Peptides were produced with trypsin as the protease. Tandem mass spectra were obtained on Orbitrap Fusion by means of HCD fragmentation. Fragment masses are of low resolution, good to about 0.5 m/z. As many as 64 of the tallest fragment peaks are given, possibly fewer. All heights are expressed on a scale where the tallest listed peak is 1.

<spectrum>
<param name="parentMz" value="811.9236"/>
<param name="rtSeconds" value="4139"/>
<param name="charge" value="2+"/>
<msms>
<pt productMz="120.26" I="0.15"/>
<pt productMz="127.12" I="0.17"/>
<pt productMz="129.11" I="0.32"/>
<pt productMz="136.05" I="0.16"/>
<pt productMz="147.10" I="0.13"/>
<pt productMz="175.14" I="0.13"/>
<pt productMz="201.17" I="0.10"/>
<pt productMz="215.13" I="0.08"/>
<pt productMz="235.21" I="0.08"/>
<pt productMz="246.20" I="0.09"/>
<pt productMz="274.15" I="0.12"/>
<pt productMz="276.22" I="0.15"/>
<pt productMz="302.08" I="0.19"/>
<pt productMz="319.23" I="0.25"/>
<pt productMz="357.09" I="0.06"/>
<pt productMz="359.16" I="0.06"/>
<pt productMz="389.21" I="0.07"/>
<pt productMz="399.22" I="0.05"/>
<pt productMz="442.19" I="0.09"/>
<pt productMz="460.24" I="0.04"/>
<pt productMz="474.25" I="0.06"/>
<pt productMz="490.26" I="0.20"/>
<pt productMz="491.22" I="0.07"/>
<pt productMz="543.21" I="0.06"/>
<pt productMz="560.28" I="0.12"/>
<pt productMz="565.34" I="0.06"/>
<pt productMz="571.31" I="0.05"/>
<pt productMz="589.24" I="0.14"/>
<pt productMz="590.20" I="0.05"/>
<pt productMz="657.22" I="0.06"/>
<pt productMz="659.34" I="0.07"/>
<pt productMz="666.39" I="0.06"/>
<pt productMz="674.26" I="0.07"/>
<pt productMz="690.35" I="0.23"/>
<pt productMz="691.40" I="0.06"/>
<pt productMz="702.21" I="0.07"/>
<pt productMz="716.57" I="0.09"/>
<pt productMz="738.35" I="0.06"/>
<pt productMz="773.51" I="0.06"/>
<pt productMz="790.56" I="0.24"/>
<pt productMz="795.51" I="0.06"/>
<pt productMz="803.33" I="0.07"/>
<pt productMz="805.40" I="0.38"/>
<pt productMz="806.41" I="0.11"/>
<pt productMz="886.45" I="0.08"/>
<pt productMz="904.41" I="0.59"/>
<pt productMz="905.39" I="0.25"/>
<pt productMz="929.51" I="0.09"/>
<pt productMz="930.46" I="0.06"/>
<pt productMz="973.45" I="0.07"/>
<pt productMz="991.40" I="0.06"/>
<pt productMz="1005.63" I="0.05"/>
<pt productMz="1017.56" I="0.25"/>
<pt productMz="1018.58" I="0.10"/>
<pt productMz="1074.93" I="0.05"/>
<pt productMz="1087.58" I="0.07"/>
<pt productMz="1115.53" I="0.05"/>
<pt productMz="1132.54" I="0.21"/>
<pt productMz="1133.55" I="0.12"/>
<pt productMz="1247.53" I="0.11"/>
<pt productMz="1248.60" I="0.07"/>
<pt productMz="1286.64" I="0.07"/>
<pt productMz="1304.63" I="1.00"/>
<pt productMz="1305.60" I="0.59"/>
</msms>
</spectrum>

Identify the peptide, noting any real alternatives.
FK[Carbamyl]GDDIVDTVTLTR (prob. 85%); or [Carbamyl]-FKGDDIVDTVTLTR (prob. 5%)
The doubt is over which residue is modified.

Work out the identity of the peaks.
{"y1": 175.14, "y2": 276.22, "y3": 389.21, "y4": 490.26, "y6": 690.35, "y7": 805.40, "y8": 904.41, "y9": 1017.56, "y10": 1132.54, "y11": 1247.53, "y12": 1304.63, "y13++": 738.35, "b2": 319.23, "b4": 491.22, "b10": 1133.55, "b12++": 674.26, "y5-H2O": 571.31, "y8-H2O": 886.45, "y12-H2O": 1286.64, "b2-NH3": 302.08, "b3-NH3": 359.16, "b4-NH3": 474.25, "b6-NH3": 702.21, "y5 or b5-NH3": 589.24, "y7 M+1": 806.41, "y8 M+1": 905.39, "y9 M+1": 1018.58, "y11 M+1": 1248.60, "y12 M+1": 1305.60}

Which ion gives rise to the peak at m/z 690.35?
Peak m/z 690.35 -> y6: the last 6 residues (TVTLTR), charge 1+.

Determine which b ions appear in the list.
b2, b4, b10 and b12.